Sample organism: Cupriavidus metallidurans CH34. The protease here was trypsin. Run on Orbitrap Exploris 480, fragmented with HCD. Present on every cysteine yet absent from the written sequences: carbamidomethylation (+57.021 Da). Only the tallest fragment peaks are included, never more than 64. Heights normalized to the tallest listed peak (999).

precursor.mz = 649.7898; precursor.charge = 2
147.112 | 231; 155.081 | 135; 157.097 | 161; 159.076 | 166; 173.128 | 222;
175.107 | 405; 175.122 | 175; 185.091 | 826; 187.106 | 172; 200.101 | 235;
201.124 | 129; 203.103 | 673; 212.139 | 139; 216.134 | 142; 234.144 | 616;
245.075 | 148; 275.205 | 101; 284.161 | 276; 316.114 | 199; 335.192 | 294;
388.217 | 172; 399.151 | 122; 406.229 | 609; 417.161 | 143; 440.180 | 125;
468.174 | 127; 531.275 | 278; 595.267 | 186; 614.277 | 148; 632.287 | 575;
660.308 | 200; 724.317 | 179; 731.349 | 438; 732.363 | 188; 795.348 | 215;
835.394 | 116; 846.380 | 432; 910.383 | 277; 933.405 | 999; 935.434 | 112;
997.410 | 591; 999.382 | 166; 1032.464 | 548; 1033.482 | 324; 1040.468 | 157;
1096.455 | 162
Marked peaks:
ion	m/z
y1 +R	175.122
y5	595.267
y6 +E	724.317
y7 +A	795.348
y8 +D	910.383
y9 +S	997.410
y10 +V	1096.455
b2 +TT	203.103
y5-CH4SO	531.275
y7-CH4SO	731.349
y8-CH4SO	846.380
y9-CH4SO	933.405
b2-H2O	185.091
b3-H2O	284.161
a2	175.107
internal-DAE	316.114
Rank 1: TTVSDAEAM[Oxidation]AMR
Conf.: 55%
Lower-ranked matches: TTVSDAEAMAM[Oxidation]R, 45%
The fragments leave the site open.
Protein match: Soluble lytic murein transglycosylase (Rmet_0176, Q1LS14) | Protein's organism: Cupriavidus metallidurans